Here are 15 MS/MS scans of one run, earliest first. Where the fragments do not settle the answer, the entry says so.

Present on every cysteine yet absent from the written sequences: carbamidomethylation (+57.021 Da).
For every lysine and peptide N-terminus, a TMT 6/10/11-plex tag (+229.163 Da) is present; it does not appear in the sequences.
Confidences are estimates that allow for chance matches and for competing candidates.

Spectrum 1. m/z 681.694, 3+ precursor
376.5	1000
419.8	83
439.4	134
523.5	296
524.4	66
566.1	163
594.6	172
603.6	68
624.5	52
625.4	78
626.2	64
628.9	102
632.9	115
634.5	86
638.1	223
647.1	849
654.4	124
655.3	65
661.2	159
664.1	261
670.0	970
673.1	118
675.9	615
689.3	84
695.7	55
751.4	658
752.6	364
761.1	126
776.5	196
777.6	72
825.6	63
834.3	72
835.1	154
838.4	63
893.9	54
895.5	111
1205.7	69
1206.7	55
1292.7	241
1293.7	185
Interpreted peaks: 523.5 (y2) | 654.4 (y3) | 751.4 (y4) | 838.4 (y5) | 419.8 (y5++) | 895.5 (y6) | 634.5 (y10++) | 689.3 (b4) | 776.5 (b5) | 1205.7 (b10) | 603.6 (b10++) | 1292.7 (b11) | 647.1 (b11++) | 695.7 (b12++) | 761.1 (b13++) | 625.4 (y10-H2O++) | 566.1 (b9-H2O++) | 594.6 (b10-H2O++) | 638.1 (b11-H2O++) | 825.6 (b14-H2O++) | 376.5 (y1 or y4++) | 439.4 (b2-H2O or y6-H2O++) | 675.9 (p-H2O+++) | 655.3 (y3 iso1) | 777.6 (b5 iso1) | 1206.7 (b10 iso1) | 1293.7 (b11 iso1)
Hits:
* VQMTSPSSTGSPMFK (high, 99%)

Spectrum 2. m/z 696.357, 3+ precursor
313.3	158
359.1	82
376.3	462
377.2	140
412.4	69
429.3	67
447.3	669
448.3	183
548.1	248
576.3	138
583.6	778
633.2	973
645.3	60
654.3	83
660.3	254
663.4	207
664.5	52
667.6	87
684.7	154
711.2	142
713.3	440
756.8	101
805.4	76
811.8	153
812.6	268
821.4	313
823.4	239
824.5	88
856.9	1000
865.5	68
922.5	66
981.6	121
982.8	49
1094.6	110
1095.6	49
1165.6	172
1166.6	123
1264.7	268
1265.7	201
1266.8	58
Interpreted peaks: 376.3 (y1) | 447.3 (y2) | 576.3 (y3) | 663.4 (y4) | 823.4 (y5) | 412.4 (y5++) | 922.5 (y6) | 1094.6 (b8) | 548.1 (b8++) | 1165.6 (b9) | 583.6 (b9++) | 1264.7 (b10) | 633.2 (b10++) | 756.8 (b12++) | 821.4 (b13++) | 856.9 (b14++) | 429.3 (y2-H2O) | 805.4 (y5-H2O) | 713.3 (y11++ or b11++) | 377.2 (y1 iso1) | 448.3 (y2 iso1) | 664.5 (y4 iso1) | 824.5 (y5 iso1) | 1095.6 (b8 iso1) | 1166.6 (b9 iso1) | 1265.7 (b10 iso1)
Hits:
* AMTEDGFLAVCSEAK (high, 99%)

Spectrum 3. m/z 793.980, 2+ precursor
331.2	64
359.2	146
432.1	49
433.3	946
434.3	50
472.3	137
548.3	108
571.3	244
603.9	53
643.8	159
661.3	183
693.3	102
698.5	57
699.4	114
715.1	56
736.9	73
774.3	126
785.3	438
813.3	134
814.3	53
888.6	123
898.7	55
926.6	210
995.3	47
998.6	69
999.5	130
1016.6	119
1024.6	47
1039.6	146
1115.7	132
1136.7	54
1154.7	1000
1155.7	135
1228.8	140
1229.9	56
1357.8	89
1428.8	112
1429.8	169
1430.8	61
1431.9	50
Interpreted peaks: 433.3 (y2) | 548.3 (y3) | 661.3 (y4) | 888.6 (y6) | 1016.6 (y7) | 1115.7 (y8) | 1228.8 (y9) | 359.2 (b1) | 472.3 (b2) | 571.3 (b3) | 699.4 (b4) | 813.3 (b5) | 926.6 (b6) | 1039.6 (b7) | 1154.7 (b8) | 998.6 (y7-H2O) | 999.5 (y7-NH3) | 1136.7 (b8-H2O) | 331.2 (a1) | 785.3 (p-H2O++) | 434.3 (y2 iso1) | 814.3 (b5 iso1) | 1155.7 (b8 iso1) | 1229.9 (y9 iso1)
Hits:
* ELVQNLLDGK (high, 99%)

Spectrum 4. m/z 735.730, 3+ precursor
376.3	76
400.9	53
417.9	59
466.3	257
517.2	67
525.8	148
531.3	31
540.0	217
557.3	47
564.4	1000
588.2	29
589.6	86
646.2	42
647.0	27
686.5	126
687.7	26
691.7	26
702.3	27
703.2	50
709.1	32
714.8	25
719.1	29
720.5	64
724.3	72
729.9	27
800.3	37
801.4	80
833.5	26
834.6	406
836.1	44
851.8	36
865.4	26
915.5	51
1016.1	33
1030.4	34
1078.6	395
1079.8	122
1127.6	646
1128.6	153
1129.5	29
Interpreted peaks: 1127.6 (y10) | 564.4 (y10++) | 686.5 (y12++) | 557.3 (b3) | 720.5 (b4) | 834.6 (b5) | 466.3 (b6++) | 1078.6 (b7) | 540.0 (b7++) | 1016.1 (b16++) | 915.5 (y8-H2O) | 1079.8 (b7 iso1) | 1128.6 (y10 iso1)
Hits:
* TLLYNPFPPTNESDVIR (fairly high, 90%)

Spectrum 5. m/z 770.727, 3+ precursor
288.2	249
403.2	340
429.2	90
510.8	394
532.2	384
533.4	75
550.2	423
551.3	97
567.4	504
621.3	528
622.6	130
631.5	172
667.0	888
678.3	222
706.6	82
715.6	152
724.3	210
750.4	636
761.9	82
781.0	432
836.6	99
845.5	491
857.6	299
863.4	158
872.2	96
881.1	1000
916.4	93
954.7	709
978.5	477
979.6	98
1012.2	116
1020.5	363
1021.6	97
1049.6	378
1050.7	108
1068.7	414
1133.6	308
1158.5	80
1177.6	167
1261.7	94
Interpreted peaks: 288.2 (y2) | 403.2 (y3) | 550.2 (y4) | 621.3 (y5) | 750.4 (y6) | 863.4 (y7) | 978.5 (y8) | 1049.6 (y9) | 1177.6 (y10) | 532.2 (b3) | 429.2 (b6++) | 1020.5 (b7) | 1133.6 (b8) | 1261.7 (b9) | 631.5 (b9++) | 667.0 (b10++) | 724.3 (b11++) | 781.0 (b12++) | 845.5 (b13++) | 881.1 (b14++) | 954.7 (b15++) | 1012.2 (b16++) | 1068.7 (b17++) | 715.6 (b11-H2O++) | 836.6 (b13-H2O++) | 872.2 (b14-H2O++) | 551.3 (y4 iso1) | 979.6 (y8 iso1) | 1021.6 (b7 iso1) | 1050.7 (y9 iso1)
Hits:
* SNTPPMYLQADIEAFDIR (high, 99%)

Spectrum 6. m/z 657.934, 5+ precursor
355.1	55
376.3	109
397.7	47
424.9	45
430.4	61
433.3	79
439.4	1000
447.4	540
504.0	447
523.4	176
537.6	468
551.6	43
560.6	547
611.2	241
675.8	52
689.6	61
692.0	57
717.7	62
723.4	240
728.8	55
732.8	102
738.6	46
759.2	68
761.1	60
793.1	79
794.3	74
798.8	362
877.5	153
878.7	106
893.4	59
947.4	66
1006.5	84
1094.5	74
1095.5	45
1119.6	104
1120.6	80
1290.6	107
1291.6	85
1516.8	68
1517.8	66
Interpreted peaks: 376.3 (y1) | 523.4 (y2) | 877.5 (y5) | 439.4 (y5++) | 537.6 (y7++) | 611.2 (y8++) | 732.8 (y10++) | 397.7 (b5++) | 893.4 (b6) | 447.4 (b6++) | 1006.5 (b7) | 504.0 (b7++) | 1119.6 (b8) | 560.6 (b8++) | 878.7 (y5 iso1) | 1120.6 (b8 iso1)
Hits:
* SSEM[Oxidation]NVLIPTEGGDFNEFPVPEQFK (fairly high, 90%)

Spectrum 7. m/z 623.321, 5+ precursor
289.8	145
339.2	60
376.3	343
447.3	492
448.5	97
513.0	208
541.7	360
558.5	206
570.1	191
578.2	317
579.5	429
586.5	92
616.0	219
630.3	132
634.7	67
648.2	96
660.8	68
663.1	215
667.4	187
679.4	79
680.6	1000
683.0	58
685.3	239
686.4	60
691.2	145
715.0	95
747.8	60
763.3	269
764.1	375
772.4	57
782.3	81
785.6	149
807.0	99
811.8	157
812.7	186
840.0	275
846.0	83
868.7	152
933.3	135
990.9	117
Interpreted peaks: 376.3 (y1) | 447.3 (y2) | 578.2 (y3) | 289.8 (y3++) | 339.2 (y4++) | 558.5 (y8++) | 616.0 (y9++) | 680.6 (y10++) | 586.5 (b9++) | 679.4 (b10++) | 715.0 (b11++) | 772.4 (b12++) | 868.7 (b14-H2O++) | 785.6 (y12++ or b5) | 448.5 (y2 iso1)
Hits:
* VWGNVGTVEWADPIEDPDPEVMAK (fairly high, 90%)

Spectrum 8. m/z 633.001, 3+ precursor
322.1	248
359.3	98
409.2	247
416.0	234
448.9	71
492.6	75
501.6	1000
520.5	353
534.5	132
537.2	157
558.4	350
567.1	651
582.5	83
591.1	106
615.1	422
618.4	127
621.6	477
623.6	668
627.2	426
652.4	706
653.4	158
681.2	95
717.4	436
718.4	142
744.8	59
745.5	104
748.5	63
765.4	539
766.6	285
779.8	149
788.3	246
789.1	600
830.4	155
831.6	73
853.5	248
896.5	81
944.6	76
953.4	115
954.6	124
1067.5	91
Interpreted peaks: 322.1 (y2) | 409.2 (y3) | 537.2 (y4) | 652.4 (y5) | 765.4 (y6) | 896.5 (y7) | 448.9 (y7++) | 953.4 (y8) | 1067.5 (y9) | 534.5 (y9++) | 591.1 (y10++) | 618.4 (b4) | 717.4 (b5) | 359.3 (b5++) | 830.4 (b6) | 944.6 (b7) | 501.6 (b8++) | 567.1 (b9++) | 623.6 (b10++) | 681.2 (b11++) | 744.8 (b12++) | 788.3 (b13++) | 748.5 (y6-NH3) | 627.2 (p-H2O+++) | 653.4 (y5 iso1) | 718.4 (b5 iso1) | 831.6 (b6 iso1)
Hits:
* MVSAVLNGMLDQSFR (high, 99%)

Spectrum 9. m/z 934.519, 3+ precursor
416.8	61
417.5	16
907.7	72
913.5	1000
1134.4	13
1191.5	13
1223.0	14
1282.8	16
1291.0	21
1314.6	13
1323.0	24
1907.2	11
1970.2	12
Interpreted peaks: 416.8 (y7++) | 1970.2 (b16)
Hits:
* QLTEM[Oxidation]LPSILNQLGADSLTSLRR (low, 60%)

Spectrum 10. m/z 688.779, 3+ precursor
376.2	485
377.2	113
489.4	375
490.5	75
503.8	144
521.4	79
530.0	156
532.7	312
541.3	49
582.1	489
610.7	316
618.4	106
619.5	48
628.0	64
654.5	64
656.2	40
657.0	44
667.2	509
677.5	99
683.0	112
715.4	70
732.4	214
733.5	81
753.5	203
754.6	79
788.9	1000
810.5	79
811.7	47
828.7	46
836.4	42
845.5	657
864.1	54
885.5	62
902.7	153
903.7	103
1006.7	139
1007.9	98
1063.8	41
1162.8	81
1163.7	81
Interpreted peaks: 376.2 (y1) | 489.4 (y2) | 618.4 (y3) | 732.4 (y4) | 845.5 (y5) | 902.7 (y6) | 530.0 (y8++) | 628.0 (y10++) | 656.2 (y11++) | 541.3 (b3) | 654.5 (b4) | 753.5 (b5) | 810.5 (b6) | 1006.7 (b8) | 503.8 (b8++) | 1063.8 (b9) | 532.7 (b9++) | 1162.8 (b10) | 582.1 (b10++) | 610.7 (b11++) | 667.2 (b12++) | 788.9 (b14++) | 885.5 (y6-NH3) | 683.0 (p-H2O+++) | 377.2 (y1 iso1) | 490.5 (y2 iso1) | 619.5 (y3 iso1) | 733.5 (y4 iso1) | 754.6 (b5 iso1) | 811.7 (b6 iso1) | 903.7 (y6 iso1) | 1007.9 (b8 iso1)
Hits:
* LVVLVGPVGVGLNELK (high, 99%)

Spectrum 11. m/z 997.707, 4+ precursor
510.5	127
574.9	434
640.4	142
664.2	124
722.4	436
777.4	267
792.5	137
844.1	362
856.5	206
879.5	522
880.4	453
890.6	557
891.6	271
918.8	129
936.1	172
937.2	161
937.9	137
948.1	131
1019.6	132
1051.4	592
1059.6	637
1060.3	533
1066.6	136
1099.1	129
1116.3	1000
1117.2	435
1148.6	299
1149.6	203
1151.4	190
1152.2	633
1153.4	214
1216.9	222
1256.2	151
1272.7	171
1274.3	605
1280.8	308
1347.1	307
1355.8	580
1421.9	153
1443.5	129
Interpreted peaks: 856.5 (y14++) | 1059.6 (y17++) | 1116.3 (y18++) | 1151.4 (y19++) | 664.2 (b4) | 777.4 (b5) | 890.6 (b6) | 1019.6 (b7) | 510.5 (b7++) | 1148.6 (b8) | 574.9 (b8++) | 640.4 (b9++) | 936.1 (b14++) | 1280.8 (b20-H2O++) | 891.6 (b6 iso1) | 1149.6 (b8 iso1)
Hits:
* AEAYLIEEMYDEAIQDYETAQEHNENDQQIR (fairly high, 90%)

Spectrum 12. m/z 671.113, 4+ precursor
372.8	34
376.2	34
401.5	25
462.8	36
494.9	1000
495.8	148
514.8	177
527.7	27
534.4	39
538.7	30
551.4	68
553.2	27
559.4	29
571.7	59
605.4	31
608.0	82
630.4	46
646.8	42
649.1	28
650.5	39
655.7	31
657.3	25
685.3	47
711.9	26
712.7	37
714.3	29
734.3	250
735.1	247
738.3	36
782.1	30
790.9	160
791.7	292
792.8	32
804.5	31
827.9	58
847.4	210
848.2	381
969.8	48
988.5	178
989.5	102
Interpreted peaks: 988.5 (y8) | 494.9 (y8++) | 608.0 (y10++) | 657.3 (y11++) | 969.8 (y17++) | 514.8 (b8++) | 734.3 (b12++) | 790.9 (b13++) | 847.4 (b14++) | 989.5 (y8 iso1)
Hits:
* ADTNLGNILLNVLIPPNM[Oxidation]PCTR (fairly high, 90%)

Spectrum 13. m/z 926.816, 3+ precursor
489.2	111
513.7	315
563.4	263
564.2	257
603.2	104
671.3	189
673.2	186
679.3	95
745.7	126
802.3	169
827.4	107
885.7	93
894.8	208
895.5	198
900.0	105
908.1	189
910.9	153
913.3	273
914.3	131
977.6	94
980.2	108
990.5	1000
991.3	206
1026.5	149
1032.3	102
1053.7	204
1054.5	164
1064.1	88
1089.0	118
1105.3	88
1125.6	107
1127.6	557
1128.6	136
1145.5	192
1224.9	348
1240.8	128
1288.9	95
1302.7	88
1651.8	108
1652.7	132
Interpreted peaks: 489.2 (y4) | 673.2 (y6) | 802.3 (y7) | 990.5 (y9) | 1127.6 (y10) | 1240.8 (y11) | 745.7 (y13++) | 827.4 (y14++) | 1224.9 (y21++) | 671.3 (b4) | 913.3 (b6) | 1026.5 (b7) | 513.7 (b7++) | 1125.6 (b8) | 563.4 (b8++) | 1288.9 (b9) | 1651.8 (b12) | 894.8 (b13++) | 1053.7 (b16++) | 1089.0 (b17++) | 1145.5 (b18++) | 1302.7 (b21++) | 980.2 (b15-H2O++) | 914.3 (b6 iso1) | 991.3 (y9 iso1) | 1128.6 (y10 iso1) | 1652.7 (b12 iso1)
Hits:
* TPQDLEIVYSYLHGMEALSNLR (high, 99%)

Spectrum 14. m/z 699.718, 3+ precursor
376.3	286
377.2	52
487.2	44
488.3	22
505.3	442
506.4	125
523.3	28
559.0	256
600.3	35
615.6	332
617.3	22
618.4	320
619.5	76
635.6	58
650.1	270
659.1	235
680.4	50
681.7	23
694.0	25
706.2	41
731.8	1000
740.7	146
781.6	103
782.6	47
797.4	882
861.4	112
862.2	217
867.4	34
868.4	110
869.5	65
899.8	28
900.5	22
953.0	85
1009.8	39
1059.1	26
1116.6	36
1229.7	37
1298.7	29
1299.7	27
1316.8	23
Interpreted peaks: 376.3 (y1) | 505.3 (y2) | 618.4 (y3) | 781.6 (y4) | 868.4 (y5) | 523.3 (b7++) | 1116.6 (b8) | 559.0 (b8++) | 1229.7 (b9) | 615.6 (b9++) | 1316.8 (b10) | 659.1 (b10++) | 740.7 (b11++) | 797.4 (b12++) | 861.4 (b13++) | 487.2 (y2-H2O) | 600.3 (y3-H2O) | 1298.7 (b10-H2O) | 650.1 (b10-H2O++) | 731.8 (b11-H2O++) | 694.0 (p-H2O+++) | 377.2 (y1 iso1) | 506.4 (y2 iso1) | 619.5 (y3 iso1) | 782.6 (y4 iso1) | 869.5 (y5 iso1) | 1299.7 (b10-H2O iso1)
Hits:
* LPVMMDEALSYLEK (fairly high, 90%)

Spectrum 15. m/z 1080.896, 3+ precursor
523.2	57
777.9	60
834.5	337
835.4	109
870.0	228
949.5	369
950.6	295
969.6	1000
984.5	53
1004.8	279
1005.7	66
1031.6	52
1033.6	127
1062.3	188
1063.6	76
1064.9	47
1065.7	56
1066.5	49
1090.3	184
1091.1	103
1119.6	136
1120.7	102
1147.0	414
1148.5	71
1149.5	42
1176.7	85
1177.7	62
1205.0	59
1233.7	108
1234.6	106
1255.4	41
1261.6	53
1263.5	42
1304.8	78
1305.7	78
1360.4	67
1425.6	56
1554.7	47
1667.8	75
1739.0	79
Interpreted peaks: 523.2 (y2) | 834.5 (y5) | 949.5 (y6) | 1119.6 (y8) | 1176.7 (y9) | 1233.7 (y10) | 1304.8 (y11) | 1148.5 (b8) | 1261.6 (b9) | 1004.8 (b16++) | 1090.3 (b19++) | 1147.0 (b20++) | 835.4 (y5 iso1) | 1120.7 (y8 iso1) | 1149.5 (b8 iso1) | 1177.7 (y9 iso1) | 1234.6 (y10 iso1) | 1305.7 (y11 iso1)
Hits:
* VLSTEEMELYELAQAAGGGIDPDVFK (fairly high, 90%)

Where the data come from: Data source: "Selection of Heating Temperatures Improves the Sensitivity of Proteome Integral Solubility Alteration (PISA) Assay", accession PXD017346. This sample is of Homo sapiens origin. Lysates reduced (TCEP), alkylated (iodoacetamide), SP3 on-bead Lys-C/trypsin digestion, TMT labelling, pooling, high-pH reversed-phase fractionation into 24 fractions; LC-MS/MS with FAIMS on Orbitrap Fusion. Conditions of this sample: material: cell line lysate. Protease for the digest: trypsin. Data were collected with CID fragmentation on Orbitrap Fusion. The fragment scans are low resolution (about ±0.5 m/z).